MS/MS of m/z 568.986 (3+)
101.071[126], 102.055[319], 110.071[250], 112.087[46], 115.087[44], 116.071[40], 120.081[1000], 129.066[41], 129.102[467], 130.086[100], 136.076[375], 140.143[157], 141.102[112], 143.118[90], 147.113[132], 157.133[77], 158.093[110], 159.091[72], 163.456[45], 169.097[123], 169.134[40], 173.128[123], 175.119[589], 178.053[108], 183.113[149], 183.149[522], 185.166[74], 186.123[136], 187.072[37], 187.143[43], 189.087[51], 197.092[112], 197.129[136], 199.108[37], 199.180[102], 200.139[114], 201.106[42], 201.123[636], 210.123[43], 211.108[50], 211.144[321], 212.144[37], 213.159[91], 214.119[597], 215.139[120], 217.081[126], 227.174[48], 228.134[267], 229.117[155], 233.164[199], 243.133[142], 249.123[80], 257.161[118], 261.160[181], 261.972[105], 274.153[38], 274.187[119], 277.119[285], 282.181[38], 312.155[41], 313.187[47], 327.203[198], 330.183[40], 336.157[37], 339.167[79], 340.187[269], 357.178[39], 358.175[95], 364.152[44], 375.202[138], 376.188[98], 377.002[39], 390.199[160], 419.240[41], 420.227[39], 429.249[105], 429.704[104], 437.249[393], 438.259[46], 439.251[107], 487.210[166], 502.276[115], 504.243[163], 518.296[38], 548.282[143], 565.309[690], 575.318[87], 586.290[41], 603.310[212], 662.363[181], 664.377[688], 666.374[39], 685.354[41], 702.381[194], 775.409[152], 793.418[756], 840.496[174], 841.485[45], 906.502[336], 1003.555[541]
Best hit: VNLFEVPLEVQYVR
Confidence in the match: probable
Modifications: none
Theoretical neutral mass: 1703.9247 Da
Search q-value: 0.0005
Precursor neutral mass: 1703.936 Da
Stretches of unproven order: V1-N2, F4-E5
Identified fragments:
175.119  y1
274.187  y2
437.249  y3
565.309  y4
664.377  y5
793.418  y6
906.502  y7
1003.555  y8
214.119  b2
327.203  b3
603.310  b5
702.381  b6
158.093  y1-NH3
257.161  y2-NH3
419.240  y3-H2O
420.227  y3-NH3
548.282  y4-NH3
775.409  y6-H2O
197.092  b2-NH3
586.290  b5-NH3
685.354  b6-NH3
186.123  a2
575.318  a5
169.134  int. VP-CO
183.149  int. PL-CO
197.129  int. VP
200.139  int. NL-CO
201.123  int. EV-CO
211.108  int. EV-H2O
211.144  int. PL
215.139  int. LE-CO
228.134  int. NL
229.117  int. EV
233.164  int. LF-CO
243.133  int. LE
249.123  int. FE-CO
261.160  int. LF
277.119  int. FE
339.167  int. EVQ-H2O
340.187  int. PLE
357.178  int. EVQ
358.175  int. FEV-H2O
375.202  int. NLF
376.188  int. FEV
390.199  int. LFE
439.251  int. EVPL
504.243  int. NLFE
101.071  immonium Q
102.055  immonium E
112.087  immonium R-NH3
120.081  immonium F
136.076  immonium Y

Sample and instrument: The sample under study is from Sus scrofa domesticus. The sample: strain: primary endometrial cells; material: extracellular vesicles from cell culture medium; medium: DMEM without fetal bovine serum. For digestion, trypsin was used. The measurements were made on Q Exactive.